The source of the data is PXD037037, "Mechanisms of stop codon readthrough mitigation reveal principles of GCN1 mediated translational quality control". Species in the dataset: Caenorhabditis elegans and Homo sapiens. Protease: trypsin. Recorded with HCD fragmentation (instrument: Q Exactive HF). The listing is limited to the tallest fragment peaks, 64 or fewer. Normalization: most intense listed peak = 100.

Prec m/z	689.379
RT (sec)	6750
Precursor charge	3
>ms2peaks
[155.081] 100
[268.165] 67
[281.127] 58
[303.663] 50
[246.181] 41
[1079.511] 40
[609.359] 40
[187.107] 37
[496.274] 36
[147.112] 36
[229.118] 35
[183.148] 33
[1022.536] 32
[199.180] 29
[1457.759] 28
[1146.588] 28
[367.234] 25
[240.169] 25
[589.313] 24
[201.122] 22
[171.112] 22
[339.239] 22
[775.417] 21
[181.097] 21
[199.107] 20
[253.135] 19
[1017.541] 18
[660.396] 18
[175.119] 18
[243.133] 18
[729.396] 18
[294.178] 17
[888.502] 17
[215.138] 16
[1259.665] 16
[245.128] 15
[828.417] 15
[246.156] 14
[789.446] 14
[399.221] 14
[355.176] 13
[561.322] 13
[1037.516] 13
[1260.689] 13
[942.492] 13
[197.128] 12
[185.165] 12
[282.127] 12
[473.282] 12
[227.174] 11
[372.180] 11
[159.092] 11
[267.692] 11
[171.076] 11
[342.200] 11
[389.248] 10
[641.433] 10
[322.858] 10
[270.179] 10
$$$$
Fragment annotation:
| m/z | ion |
|---|---|
| 147.112 | y1 +K |
| 246.181 | y2 +V |
| 589.313 | y5 +VDE |
| 775.417 | y6 +K[Carboxymethyl] |
| 888.502 | y7 +L |
| 1017.541 | y8 +E |
| 1146.588 | y9 +E |
| 1259.665 | y10 +L |
| 1457.759 | y12 +PT |
| 729.396 | y12^2 |
| 155.081 | b2 +PG |
| 268.165 | b3 +I |
| 367.234 | b4 +V |
| 496.274 | b5 +E |
| 609.359 | b6 +L |
| 789.446 | b8-H2O |
| 240.169 | a3 |
| 339.239 | a4 |
| 171.112 | internal GI |
| 181.097 | internal PT-H2O |
| 197.128 | internal TL-H2O |
| 199.107 | internal PT |
| 201.122 | internal VE-CO |
| 215.138 | internal TL |
| 229.118 | internal VE |
| 243.133 | internal EL |
| 270.179 | internal GIV |
| 342.200 | internal IVE |
| 399.221 | internal GIVE |
Hits: {"PGIVELPTLEELK[Carboxymethyl]VDEVK": "moderate, 75%", "anything else": "very low, 25%"}